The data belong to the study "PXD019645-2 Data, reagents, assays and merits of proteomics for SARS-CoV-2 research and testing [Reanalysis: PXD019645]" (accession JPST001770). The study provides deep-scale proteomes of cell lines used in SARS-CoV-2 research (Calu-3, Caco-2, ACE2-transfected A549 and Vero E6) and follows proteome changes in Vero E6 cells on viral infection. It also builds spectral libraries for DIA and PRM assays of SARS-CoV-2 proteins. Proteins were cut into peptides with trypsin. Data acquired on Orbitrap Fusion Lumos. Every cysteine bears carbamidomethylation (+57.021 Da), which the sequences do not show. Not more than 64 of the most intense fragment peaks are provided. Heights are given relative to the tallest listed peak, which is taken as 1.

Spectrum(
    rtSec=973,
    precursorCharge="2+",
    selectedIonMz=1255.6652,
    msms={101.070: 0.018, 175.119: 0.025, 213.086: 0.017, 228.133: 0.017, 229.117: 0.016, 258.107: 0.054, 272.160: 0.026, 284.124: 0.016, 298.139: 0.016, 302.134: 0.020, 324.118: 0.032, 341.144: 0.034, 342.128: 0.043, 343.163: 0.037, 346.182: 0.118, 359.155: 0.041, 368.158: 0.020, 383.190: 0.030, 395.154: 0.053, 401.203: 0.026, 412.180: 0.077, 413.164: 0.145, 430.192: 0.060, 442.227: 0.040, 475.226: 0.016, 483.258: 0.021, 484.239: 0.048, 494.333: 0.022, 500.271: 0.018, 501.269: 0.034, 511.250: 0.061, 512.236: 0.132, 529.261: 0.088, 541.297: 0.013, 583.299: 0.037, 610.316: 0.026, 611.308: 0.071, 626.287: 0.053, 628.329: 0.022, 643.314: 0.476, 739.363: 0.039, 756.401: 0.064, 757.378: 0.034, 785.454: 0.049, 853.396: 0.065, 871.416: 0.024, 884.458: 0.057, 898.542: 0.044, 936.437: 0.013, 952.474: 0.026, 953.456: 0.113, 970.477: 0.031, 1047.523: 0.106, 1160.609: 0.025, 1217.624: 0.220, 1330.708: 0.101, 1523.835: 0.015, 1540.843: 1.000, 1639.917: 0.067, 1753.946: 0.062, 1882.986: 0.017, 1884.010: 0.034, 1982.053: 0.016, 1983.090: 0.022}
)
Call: QETAVVENVPILGLYQIPAEGGGR
Conf.: 0.99
Alternative assignments: none close
Mods: none | Formula: C111H180N30O36 | Precursor mass error: -0.7 ppm | Explained intensity: 89% | Cleavages seen: 18 of 23 | Observed mass: 2509.316 Da | Residues whose order the peaks leave open: Q1-E2, P10-I11, P18-A19
Assigned peaks: 101.070 (a1); 175.119 (y1); 229.117 (int. VE); 258.107 (b2); 272.160 (int. TAV); 284.124 (int. ETA-18); 298.139 (int. PAE); 302.134 (int. ETA); 341.144 (b3-18); 342.128 (b3-17); 343.163 (int. VEN); 346.182 (y4); 359.155 (b3); 401.203 (int. ETAV); 412.180 (b4-18); 413.164 (b4-17); 430.192 (b4); 442.227 (int. VVEN); 475.226 (y5); 494.333 (int. PILGL); 501.269 (a5); 511.250 (b5-18); 512.236 (b5-17); 529.261 (b5); 610.316 (b6-18); 611.308 (b6-17); 626.287 (y7-17); 628.329 (b6); 643.314 (y7); 739.363 (b7-18); 756.401 (y8); 757.378 (b7); 853.396 (b8-18); 871.416 (b8); 884.458 (y9); 952.474 (b9-18); 953.456 (b9-17); 970.477 (b9); 1047.523 (y10); 1160.609 (y11); 1217.624 (y12); 1330.708 (y13); 1523.835 (y15-17); 1540.843 (y15); 1639.917 (y16); 1753.946 (y17); 1882.986 (y18); 1982.053 (y19)